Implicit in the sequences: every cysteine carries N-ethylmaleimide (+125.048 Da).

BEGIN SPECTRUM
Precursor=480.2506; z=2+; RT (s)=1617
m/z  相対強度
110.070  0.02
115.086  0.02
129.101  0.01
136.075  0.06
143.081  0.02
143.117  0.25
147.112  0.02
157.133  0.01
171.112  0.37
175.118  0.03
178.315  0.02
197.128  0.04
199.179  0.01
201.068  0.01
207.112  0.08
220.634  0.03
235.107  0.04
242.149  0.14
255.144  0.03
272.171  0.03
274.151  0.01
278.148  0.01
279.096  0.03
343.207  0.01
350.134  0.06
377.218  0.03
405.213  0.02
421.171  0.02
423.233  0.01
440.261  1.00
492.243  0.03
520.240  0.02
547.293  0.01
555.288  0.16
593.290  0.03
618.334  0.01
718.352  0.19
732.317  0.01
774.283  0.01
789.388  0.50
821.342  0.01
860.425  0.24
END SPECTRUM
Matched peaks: 175.118 [y1 +R], 272.171 [y2 +P], 343.207 [y3 +A], 440.261 [y4 +P], 220.634 [y4(2+)], 555.288 [y5 +D], 278.148 [y5(2+)], 718.352 [y6 +Y], 789.388 [y7 +A], 860.425 [y8 +A], 171.112 [b2 +VA], 242.149 [b3 +A], 405.213 [b4 +Y], 520.240 [b5 +D], 255.144 [y2-NH3], 423.233 [y4-NH3], 143.117 [a2], 377.218 [a4], 492.243 [a5], 115.086 [internal AA-CO], 143.081 [internal AA], 207.112 [internal AY-CO], 235.107 [internal AY], 279.096 [internal YD], 350.134 [internal AYD], 421.171 [internal AAYD], 136.075 [imm. Y]
Leading candidate: VAAYDPAPR, 99%
Molecular formula: C43H66N12O13; Share of listed intensity explained: 93%; Backbone bonds with an ion: 8 of 8; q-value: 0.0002; Order taken from the database: none

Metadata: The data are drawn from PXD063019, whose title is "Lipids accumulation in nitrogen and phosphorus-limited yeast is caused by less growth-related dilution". The study covers Yarrowia lipolytica and Rhodotorula toruloides. Experimental condition: strain: IFO0880; material: cells; method: label-free data-dependent acquisition, Orbitrap Fusion Lumos. Proteolysis was carried out with trypsin. Fragmentation was carried out by HCD.